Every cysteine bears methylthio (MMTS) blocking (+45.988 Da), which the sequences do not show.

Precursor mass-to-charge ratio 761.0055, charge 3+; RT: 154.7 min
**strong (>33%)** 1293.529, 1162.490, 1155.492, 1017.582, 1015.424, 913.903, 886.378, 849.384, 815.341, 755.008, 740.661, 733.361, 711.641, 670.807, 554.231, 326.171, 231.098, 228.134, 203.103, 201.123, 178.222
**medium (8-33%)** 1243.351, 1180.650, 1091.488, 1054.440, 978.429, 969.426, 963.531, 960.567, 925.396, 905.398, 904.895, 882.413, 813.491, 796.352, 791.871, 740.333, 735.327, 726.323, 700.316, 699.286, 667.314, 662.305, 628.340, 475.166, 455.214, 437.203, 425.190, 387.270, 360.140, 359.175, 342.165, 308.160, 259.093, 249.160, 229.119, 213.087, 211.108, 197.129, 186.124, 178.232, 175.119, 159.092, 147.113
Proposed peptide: (-17.03)-QITEEDLEGKTEEEIEM(+15.99)MK (60%); or (-17.03)-QITEEDLEGKTEEEIEMM(+15.99)K (40%)
Too few site-determining ions to place the modification firmly.
Protein match: U4/U6.U5 small nuclear ribonucleoprotein 27 kDa protein (Snrnp27, Q8K194); Organism: Mus musculus
Fragment annotation, assuming the first:
849.384  y(14)^2+
326.171  b(3)
913.903  y(15)^2+
670.807  y(11)^2+
1155.492  y(9)
554.231  y(4)
755.008  precursor-H2O^3+
925.396  y(7)
905.398  y(15)-NH3^2+
667.314  y(5)
726.323  y(12)-H2O^2+
791.871  y(13)^2+
437.203  b(4)-H2O
360.140  TEE internal
455.214  b(4)
735.327  y(12)^2+
1054.440  y(8)
308.160  b(3)-H2O
1091.488  y(9)-CH4SO
699.286  b(6)
978.429  y(16)^2+
475.166  TEED internal
197.129  a(2)
796.352  y(6)
904.895  y(15)-H2O^2+
147.113  y(1)
969.426  y(16)-H2O^2+
425.190  y(3)

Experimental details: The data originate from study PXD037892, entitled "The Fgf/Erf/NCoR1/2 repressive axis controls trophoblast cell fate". The sample was taken from Mus musculus. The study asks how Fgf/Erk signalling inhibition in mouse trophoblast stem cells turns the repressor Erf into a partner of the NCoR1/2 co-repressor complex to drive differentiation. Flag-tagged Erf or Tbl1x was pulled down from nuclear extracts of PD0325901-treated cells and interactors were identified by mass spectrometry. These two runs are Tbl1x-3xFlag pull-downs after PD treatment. Digestion was done with trypsin. Ions fragmented via HCD.